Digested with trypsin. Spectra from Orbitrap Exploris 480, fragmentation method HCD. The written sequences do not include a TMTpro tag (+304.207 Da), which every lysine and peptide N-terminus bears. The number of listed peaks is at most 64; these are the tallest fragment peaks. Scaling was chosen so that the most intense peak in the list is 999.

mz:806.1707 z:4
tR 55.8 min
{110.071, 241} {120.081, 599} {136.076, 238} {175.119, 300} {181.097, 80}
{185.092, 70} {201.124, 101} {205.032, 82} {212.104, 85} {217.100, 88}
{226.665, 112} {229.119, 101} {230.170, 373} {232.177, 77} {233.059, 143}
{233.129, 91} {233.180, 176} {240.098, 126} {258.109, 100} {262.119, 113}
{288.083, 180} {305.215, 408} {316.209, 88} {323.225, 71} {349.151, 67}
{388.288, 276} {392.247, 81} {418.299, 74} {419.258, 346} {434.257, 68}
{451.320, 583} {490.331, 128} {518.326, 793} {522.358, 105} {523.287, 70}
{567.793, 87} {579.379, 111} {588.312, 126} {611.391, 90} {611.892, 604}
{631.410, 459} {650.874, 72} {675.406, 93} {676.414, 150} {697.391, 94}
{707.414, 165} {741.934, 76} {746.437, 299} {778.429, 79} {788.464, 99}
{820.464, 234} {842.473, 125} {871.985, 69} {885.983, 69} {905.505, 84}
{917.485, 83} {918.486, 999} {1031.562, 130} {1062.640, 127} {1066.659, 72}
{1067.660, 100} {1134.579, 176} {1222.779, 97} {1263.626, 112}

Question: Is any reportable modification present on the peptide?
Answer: No modification to report.

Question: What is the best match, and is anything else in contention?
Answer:
  NVIDGDLCEQFNSMEPNKQK (99%)

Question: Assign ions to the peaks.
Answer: 120.081 = imm F; 201.124 = ID-CO internal; 212.104 = PN internal; 217.100 = LC internal; 229.119 = ID internal; 233.059 = CE internal; 240.098 = EQ-H2O internal; 258.109 = EQ internal; 262.119 = FN internal; 288.083 = DGD internal; 305.215 = whole tag; 349.151 = FNS internal; 419.258 = b1; 451.320 = y1; 490.331 = a2; 518.326 = b2; 579.379 = y2; 611.892 = y5++; 631.410 = b3; 676.414 = y6++; 741.934 = y7++; 746.437 = b4; 842.473 = y9++; 918.486 = b6; 1031.562 = b7; 1134.579 = b8; 1222.779 = y5; 1263.626 = b9

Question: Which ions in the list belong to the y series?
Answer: y1, y2, y5, y6, y7 and y9.

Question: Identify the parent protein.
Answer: Splicing factor 3B subunit 3 (SF3B3, Q15393), residues 1172 to 1191.